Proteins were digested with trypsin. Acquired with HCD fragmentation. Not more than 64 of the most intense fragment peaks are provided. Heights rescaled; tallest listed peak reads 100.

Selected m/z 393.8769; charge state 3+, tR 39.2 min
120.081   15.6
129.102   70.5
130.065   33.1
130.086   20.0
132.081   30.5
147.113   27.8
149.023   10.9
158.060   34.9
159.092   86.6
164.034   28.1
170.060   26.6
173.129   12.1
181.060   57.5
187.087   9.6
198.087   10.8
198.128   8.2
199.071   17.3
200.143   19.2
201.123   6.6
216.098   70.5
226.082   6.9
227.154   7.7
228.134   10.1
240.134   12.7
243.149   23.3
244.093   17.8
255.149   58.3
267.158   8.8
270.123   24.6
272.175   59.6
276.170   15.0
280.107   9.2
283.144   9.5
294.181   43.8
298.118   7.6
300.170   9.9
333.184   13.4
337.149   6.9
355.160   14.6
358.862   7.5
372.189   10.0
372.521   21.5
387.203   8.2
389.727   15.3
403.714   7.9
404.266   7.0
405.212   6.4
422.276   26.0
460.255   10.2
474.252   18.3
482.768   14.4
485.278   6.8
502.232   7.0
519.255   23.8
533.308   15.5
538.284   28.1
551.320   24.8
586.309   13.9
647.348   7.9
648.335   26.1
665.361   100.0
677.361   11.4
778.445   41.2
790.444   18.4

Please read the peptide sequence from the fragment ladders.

The precursor ion (m/z 393.8769, charge 3+) has a neutral mass of 1178.609 Da.

y fragments, read from the C-terminus, starting with one water and one proton (19.018):
y1 147.113: +128.095 = K
y2 294.181: +147.068 = F
y3 422.276: +128.095 = K
y4 551.320: +129.044 = E
y5 665.361: +114.041 = N
y6 778.445: +113.084 = L/I
Final y -> MH+: 401.17 = a stretch of undetermined residues

Sequence with mass gaps: <401.17>LNEKFK. Mass does not tell L from I, so L stands for either.

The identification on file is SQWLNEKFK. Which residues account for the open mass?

401.17 = SQW (calculated 401.170)
The whole peptide comes to 1178.608 Da, against 1178.609 measured.

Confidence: 99%
Peak labels:
m/z 120.081: F immonium
m/z 129.102: y1-H2O
m/z 130.086: y1-NH3
m/z 147.113: y1
m/z 159.092: W immonium
m/z 198.087: b2-H2O
m/z 199.071: b2-NH3
m/z 216.098: b2
m/z 226.082: internal-NE-H2O
m/z 228.134: internal-LN
m/z 244.093: internal-NE
m/z 267.158: y4-H2O++
m/z 272.175: internal-WL-CO
m/z 276.170: y2-H2O
m/z 294.181: y2
m/z 300.170: internal-WL
m/z 333.184: y5++
m/z 372.189: internal-NEK
m/z 387.203: internal-EKF-H2O
m/z 389.727: y6++
m/z 404.266: y3-H2O
m/z 405.212: internal-EKF
m/z 422.276: y3
m/z 474.252: y7-NH3++
m/z 482.768: y7++
m/z 519.255: internal-NEKF
m/z 533.308: y4-H2O
m/z 538.284: y8-NH3++
m/z 551.320: y4
m/z 647.348: y5-H2O
m/z 648.335: y5-NH3
m/z 665.361: y5
m/z 778.445: y6